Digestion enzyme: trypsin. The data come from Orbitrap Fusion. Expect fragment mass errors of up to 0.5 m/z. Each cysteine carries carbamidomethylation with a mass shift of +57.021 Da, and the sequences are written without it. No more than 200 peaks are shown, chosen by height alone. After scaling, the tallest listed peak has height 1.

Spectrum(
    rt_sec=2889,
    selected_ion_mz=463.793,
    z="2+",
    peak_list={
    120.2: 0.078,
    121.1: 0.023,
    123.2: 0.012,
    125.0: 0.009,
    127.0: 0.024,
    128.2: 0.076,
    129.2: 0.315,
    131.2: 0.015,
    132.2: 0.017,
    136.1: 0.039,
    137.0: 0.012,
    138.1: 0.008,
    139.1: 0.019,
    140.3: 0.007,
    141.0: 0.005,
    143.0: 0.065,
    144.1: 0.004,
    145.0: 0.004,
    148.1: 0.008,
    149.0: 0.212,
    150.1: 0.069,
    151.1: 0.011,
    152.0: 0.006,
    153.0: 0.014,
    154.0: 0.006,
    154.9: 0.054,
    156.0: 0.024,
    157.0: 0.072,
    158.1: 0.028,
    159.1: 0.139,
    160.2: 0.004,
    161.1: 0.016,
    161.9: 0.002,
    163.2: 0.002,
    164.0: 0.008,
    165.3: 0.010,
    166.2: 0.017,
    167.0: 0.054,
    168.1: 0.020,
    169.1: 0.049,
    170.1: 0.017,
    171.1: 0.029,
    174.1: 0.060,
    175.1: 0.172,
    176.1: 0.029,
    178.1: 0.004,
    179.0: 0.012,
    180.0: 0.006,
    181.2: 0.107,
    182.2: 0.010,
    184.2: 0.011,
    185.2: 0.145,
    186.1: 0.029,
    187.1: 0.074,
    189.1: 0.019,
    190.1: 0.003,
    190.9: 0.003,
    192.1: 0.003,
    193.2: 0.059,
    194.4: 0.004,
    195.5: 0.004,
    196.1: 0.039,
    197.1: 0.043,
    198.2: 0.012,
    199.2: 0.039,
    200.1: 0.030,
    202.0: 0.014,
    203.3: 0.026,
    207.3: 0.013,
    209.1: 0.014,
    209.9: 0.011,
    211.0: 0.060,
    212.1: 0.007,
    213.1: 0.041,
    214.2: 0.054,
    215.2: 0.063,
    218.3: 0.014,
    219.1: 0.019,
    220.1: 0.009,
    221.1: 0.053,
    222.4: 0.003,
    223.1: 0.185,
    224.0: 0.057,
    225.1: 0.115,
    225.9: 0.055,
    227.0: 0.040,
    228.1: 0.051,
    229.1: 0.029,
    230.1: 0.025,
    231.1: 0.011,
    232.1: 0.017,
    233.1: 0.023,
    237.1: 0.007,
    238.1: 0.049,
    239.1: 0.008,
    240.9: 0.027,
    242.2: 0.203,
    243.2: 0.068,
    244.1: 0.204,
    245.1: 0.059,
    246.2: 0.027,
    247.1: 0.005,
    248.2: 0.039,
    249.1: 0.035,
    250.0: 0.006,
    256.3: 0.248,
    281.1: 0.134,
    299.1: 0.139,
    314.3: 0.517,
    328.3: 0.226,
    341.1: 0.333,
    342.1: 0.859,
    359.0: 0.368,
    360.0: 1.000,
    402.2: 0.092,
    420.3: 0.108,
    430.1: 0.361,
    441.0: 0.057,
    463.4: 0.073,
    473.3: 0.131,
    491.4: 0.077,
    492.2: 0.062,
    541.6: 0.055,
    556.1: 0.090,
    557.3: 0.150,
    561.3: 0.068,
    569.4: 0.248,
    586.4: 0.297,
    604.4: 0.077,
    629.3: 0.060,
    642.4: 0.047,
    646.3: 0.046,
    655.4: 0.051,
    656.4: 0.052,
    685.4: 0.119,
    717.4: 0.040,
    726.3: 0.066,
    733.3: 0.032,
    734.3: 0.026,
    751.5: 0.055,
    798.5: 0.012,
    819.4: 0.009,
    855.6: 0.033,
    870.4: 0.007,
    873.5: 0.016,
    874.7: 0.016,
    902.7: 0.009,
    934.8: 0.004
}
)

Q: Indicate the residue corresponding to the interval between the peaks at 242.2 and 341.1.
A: The spacing of 98.9 matches valine (V), whose residue mass is 99.1.

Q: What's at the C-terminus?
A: Arginine (R)

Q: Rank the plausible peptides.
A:
* AGLVLAVGAR, 99%

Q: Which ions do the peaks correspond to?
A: 341.1 = b4 | 129.2 = b2 | 586.4 = y6 | 569.4 = y6-NH3 | 242.2 = b3 | 175.1 = y1 | 473.3 = y5 | 685.4 = y7 | 402.2 = y4 | 214.2 = a3 | 228.1 = y2-H2O | 855.6 = y9 | 246.2 = y2